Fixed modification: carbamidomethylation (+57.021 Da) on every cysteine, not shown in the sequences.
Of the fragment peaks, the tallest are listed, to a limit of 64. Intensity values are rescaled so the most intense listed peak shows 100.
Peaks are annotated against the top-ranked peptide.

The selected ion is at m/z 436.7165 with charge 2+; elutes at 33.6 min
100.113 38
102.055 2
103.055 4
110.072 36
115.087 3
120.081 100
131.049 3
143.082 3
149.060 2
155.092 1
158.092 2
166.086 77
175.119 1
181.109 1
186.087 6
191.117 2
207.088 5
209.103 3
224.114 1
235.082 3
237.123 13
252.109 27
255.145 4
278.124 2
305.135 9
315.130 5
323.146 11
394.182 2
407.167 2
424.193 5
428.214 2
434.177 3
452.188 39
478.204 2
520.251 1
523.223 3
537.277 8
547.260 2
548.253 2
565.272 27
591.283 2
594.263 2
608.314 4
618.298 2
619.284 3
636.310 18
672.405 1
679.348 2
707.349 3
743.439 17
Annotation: 102.055 -> imm(E), 110.072 -> imm(H), 115.087 -> internal AA-CO, 120.081 -> imm(F), 143.082 -> internal AA, 158.092 -> internal NA-CO, 166.086 -> y(1), 186.087 -> internal NA, 224.114 -> a(2), 235.082 -> b(2)-NH3, 237.123 -> y(2), 252.109 -> b(2), 305.135 -> b(3)-H2O, 315.130 -> internal NAE, 323.146 -> b(3), 424.193 -> a(4), 428.214 -> internal NAEI, 434.177 -> b(4)-H2O, 452.188 -> b(4), 537.277 -> a(5), 547.260 -> b(5)-H2O, 565.272 -> b(5), 608.314 -> a(6), 618.298 -> b(6)-H2O, 619.284 -> b(6)-NH3, 636.310 -> b(6), 679.348 -> a(7), 707.349 -> b(7)
Peptide: HNAEIAAF [secure, 99%]
Modified residues: none
Formula: C39H57N11O12
Precursor error: -0.4 ppm
Explained intensity: 80%
Cleavage: one end was not made by the enzyme
Order not shown by the fragments: H1-N2

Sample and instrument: Taxonomy: Homo sapiens. Sample details: strain: HepG2; material: cells; genotype: FLAG-tagged Fam20C overexpression; extract: anti-FLAG immunoprecipitation, in-gel digest. For digestion, trypsin was used. The peptide ions were fragmented by HCD; the mass spectrometer was Q Exactive.